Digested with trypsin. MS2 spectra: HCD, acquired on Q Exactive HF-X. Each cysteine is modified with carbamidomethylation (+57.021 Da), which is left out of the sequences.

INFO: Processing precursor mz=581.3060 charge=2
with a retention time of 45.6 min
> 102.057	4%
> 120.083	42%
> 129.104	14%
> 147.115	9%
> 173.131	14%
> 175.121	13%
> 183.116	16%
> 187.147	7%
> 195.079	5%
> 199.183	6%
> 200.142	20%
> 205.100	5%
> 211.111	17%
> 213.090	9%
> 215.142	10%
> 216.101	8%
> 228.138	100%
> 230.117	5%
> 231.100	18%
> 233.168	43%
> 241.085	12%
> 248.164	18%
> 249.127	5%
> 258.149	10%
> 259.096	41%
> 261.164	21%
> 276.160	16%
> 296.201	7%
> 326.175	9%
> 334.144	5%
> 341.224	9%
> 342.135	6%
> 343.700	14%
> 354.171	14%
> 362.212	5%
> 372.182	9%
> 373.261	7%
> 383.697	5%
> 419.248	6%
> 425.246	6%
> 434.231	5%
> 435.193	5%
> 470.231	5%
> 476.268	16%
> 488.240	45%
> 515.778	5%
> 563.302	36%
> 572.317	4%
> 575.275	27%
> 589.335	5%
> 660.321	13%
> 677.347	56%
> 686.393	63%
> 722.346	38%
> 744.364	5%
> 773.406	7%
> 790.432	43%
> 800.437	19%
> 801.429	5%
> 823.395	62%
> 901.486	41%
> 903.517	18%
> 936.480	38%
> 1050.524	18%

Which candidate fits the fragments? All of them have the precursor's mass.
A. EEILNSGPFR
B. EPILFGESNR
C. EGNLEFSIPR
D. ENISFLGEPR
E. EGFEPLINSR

Candidate A. Number of matched b and y ions: 9 for A, 1 for B, 1 for C, 1 for D and 2 for E.

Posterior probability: 0.99
Assigned peaks: a1 (102.057); imm F (120.083); y1 (175.121); a2 (231.100); b2-H2O (241.085); b2 (259.096); int. ILN (341.224); b3-H2O (354.171); b3 (372.182); y3 (419.248); y4 (476.268); y5 (563.302); y6-NH3 (660.321); y6 (677.347); y7-NH3 (773.406); y7 (790.432); b8-NH3 (823.395); y8 (903.517)